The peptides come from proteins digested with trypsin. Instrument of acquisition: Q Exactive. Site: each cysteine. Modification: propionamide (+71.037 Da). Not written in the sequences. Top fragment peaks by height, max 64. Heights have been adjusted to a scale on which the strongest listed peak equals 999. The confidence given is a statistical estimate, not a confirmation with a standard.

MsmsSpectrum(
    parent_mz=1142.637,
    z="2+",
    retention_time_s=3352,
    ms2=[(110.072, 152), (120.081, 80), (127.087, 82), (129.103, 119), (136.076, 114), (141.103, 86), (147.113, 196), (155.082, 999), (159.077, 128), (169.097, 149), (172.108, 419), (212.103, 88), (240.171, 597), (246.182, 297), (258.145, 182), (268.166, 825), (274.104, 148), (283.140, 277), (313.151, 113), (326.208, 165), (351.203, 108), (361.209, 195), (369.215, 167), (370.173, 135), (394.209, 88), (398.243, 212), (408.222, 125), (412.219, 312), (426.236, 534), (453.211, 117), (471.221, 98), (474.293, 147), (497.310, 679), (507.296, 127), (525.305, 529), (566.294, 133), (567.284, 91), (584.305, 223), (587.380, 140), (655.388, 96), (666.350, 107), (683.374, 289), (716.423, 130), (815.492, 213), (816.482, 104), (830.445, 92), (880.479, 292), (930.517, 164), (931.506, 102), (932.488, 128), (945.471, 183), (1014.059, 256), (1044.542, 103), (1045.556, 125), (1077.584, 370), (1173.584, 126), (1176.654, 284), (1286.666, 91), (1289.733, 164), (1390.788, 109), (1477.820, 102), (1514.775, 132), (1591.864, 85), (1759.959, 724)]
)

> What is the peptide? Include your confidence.
- TGVPGIPANSTLVFDVELLDVK, 90%

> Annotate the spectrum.
ion	m/z
immonium F	120.081
y(1)-H2O+	129.103
y(1)+	147.113
b(2)+	159.077
y(2)+	246.182
b(3)+	258.145
int(PGI)	268.166
int(PAN)	283.140
y(3)+	361.209
int(PANS)	370.173
b(5)-H2O+	394.209
b(5)+	412.219
int(PANST)	471.221
y(4)+	474.293
a(6)+	497.310
b(6)-H2O+	507.296
b(6)+	525.305
int(PANSTL)	584.305
y(5)+	587.380
y(6)+	716.423
y(7)+	815.492
y(16)++	880.479
y(8)+	930.517
y(19)++	1014.059
y(9)+	1077.584
y(10)+	1176.654
y(11)+	1289.733
y(12)+	1390.788
y(13)+	1477.820
y(14)+	1591.864
y(16)+	1759.959

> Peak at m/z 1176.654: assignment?
m/z: 1176.654 | Ion: y(10)+ | Description: the last 10 residues (VFDVELLDVK), charge 1+